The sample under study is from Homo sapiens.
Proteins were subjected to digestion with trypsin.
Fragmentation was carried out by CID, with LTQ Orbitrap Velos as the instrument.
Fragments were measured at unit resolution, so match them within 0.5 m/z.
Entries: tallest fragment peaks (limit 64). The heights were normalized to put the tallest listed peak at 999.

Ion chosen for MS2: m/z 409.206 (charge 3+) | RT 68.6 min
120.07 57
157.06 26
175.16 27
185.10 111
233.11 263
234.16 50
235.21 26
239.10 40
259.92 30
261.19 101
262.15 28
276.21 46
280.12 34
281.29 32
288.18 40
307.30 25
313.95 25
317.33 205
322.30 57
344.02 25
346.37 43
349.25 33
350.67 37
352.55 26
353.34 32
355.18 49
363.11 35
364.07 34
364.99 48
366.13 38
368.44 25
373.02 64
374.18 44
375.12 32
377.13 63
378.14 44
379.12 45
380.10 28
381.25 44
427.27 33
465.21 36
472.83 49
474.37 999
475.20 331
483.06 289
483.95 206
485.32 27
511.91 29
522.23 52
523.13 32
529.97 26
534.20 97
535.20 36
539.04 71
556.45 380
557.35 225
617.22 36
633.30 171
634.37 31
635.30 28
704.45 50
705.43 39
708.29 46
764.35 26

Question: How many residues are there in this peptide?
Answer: Its length is 9 residues.

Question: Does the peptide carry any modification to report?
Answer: Yes, a heavy SILAC label on R9.

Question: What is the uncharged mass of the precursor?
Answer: Neutral mass = 3 × (m/z − 1.00728) = 1224.596 Da.

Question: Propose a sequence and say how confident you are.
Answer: LFQEWEAHR(+10) (prob. 0.98)

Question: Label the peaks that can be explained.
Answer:
120.07	F immonium
185.10	y1
233.11	a2
261.19	b2
474.37	y7-18^2
483.06	y7^2
522.23	y4
556.45	y8^2
708.29	y5

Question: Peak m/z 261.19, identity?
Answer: The peak at m/z 261.19 belongs to b2, i.e. the first 2 residues (LF), charge 1+.

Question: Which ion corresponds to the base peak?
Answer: The signal at m/z 474.37 is annotated y7-18^2: the last 7 residues (QEWEAHR), charge 2+ after loss of water.

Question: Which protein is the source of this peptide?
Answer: Ribosome quality control complex subunit TCF25 (TCF25, Q9BQ70), residues 402 to 410.

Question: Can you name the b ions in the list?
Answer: b2.